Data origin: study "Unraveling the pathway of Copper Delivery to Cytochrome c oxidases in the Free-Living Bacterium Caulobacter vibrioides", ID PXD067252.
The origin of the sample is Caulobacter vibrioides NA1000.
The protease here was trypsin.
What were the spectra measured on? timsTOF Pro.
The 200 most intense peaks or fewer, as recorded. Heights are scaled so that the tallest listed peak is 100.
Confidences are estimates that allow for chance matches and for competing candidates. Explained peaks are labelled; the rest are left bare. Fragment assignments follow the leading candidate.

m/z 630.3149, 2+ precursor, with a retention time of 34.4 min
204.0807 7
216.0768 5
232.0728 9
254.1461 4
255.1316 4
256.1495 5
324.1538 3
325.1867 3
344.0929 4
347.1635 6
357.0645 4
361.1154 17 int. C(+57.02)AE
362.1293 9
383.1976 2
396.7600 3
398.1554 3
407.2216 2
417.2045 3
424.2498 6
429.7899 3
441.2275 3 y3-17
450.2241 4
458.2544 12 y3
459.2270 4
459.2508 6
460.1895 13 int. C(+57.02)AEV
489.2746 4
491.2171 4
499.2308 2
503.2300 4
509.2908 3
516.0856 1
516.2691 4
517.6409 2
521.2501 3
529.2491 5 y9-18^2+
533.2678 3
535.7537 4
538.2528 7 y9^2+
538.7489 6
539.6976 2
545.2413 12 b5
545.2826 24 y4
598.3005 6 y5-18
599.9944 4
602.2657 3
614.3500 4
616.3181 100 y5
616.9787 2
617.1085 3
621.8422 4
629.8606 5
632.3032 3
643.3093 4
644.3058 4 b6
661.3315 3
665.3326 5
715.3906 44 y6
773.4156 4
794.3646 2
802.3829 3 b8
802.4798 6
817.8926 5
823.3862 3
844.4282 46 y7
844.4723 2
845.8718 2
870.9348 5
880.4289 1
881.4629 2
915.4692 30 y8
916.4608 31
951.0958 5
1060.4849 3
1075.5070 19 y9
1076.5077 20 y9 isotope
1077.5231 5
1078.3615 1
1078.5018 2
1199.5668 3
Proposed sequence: AIC(+57.02)AEVASWPR
Probability correct: 0.99
Modified residues: carbamidomethylation on C3; Chemical formula: C55H86N16O16S; Theoretical neutral mass: 1258.6128 Da; Precursor error: +1.9 ppm; Share of listed intensity explained: 58%; Cleavages seen: 7 of 10; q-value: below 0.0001; Taxon: Caulobacter vibrioides; Observed mass: 1258.615 Da